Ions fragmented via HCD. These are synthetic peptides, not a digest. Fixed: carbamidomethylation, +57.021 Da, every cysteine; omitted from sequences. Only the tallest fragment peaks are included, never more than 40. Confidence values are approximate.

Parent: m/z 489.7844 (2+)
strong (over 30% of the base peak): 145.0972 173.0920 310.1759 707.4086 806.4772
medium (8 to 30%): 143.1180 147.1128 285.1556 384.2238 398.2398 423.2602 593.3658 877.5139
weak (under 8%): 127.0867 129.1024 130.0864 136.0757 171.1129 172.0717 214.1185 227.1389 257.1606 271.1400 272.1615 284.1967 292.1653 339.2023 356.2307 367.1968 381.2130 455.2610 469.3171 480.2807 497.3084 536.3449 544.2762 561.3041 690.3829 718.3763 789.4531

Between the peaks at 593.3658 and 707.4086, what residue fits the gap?
The two peaks differ by 114.0428; this matches asparagine (N), residue mass 114.0429.

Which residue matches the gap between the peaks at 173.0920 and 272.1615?
Gap of 99.0695 observed, consistent with residue mass 99.0684 for valine (V).

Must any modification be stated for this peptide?
None.

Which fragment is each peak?
| m/z | ion |
|---|---|
| 145.0972 | a2 |
| 173.0920 | b2 |
| 806.4772 | y7 |
| 707.4086 | y6 |
| 310.1759 | y2 |
| 285.1556 | int(AVN) |
| 593.3658 | y5 |
| 423.2602 | y3 |
| 398.2398 | int(NGLI) |
| 384.2238 | int(VNGL) |
| 147.1128 | y1 |
| 877.5139 | y8 |
| 143.1180 | int(AV-CO) |
| 690.3829 | y6-NH3 |
| 271.1400 | int(VNG) |
| 272.1615 | b3 |
| 129.1024 | y1-H2O |
| 214.1185 | int(VN) |
| 284.1967 | int(GLI) |
| 292.1653 | y2-H2O |
| 171.1129 | int(AV) |
| 130.0864 | y1-NH3 |
| 789.4531 | y7-NH3 |
| 536.3449 | y4 |
| 172.0717 | int(NG) |
| 136.0757 | imm(Y) |

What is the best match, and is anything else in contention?
TAVNGLIYK 99%

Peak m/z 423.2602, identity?
Assignment for m/z 423.2602: y3, i.e. the last 3 residues (IYK), charge 1+.

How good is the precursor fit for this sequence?
Using the theoretical m/z of 489.7846, one obtains an error of -0.3 ppm.

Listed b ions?
b2 and b3.